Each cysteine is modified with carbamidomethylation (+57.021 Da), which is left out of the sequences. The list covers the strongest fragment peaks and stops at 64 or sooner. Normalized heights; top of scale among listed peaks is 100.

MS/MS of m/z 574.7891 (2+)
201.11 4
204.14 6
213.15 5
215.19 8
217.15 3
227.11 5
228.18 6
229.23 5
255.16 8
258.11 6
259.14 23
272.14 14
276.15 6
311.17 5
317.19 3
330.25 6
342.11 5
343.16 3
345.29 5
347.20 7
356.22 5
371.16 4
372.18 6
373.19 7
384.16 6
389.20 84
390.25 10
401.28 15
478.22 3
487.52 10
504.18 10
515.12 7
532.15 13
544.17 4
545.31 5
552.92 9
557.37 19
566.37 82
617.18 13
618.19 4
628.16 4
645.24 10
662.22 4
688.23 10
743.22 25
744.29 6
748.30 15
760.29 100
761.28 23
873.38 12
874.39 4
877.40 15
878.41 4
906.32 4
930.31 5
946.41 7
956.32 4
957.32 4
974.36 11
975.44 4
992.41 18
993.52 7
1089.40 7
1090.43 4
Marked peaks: y2+ at 276.15, y3+ at 389.20, y4+ at 504.18, y6+ at 748.30, y7+ at 877.40, y8+ at 992.41, b2+ at 272.14, b3+ at 401.28, b4+ at 532.15, b5+ at 645.24, b6+ at 760.29, b7+ at 873.38, b8+ at 974.36, y2-H2O+ at 258.11, y2-NH3+ at 259.14, y3-H2O+ at 371.16, y3-NH3+ at 372.18, b2-NH3+ at 255.16, b3-NH3+ at 384.16, b4-NH3+ at 515.12, b5-NH3+ at 628.16, b6-NH3+ at 743.22, b8-H2O+ at 956.32, a3+ at 373.19, a8+ at 946.41, y5+ or a5+ at 617.18, y3+ isotope at 390.25, b6-NH3+ isotope at 744.29, b6+ isotope at 761.28, b7+ isotope at 874.39, y7+ isotope at 878.41, y8+ isotope at 993.52
Plausible peptides: {"RDEMIDITR": "high"}
PTMs: none | Molecular formula: C46H81N15O17S | Calculated monoisotopic mass: 1147.5656 Da | Intensity explained: 66% | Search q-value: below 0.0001 | Protein match: UPF0047 protein YugU (yugU, O05243) | Observed mass: 1147.564 Da | Order taken from the database: none

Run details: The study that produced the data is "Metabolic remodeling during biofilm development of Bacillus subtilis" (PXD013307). Organism(s): Bacillus subtilis subsp. subtilis NCIB 3610 = ATCC 6051 = DSM 10. Recorded for this sample: strain: NCIB 3610; material: pellicle biofilm cells; time: 28 h. The digestion used trypsin. Fragmentation by HCD. Low-resolution MS/MS; allow 0.5 m/z on fragment masses.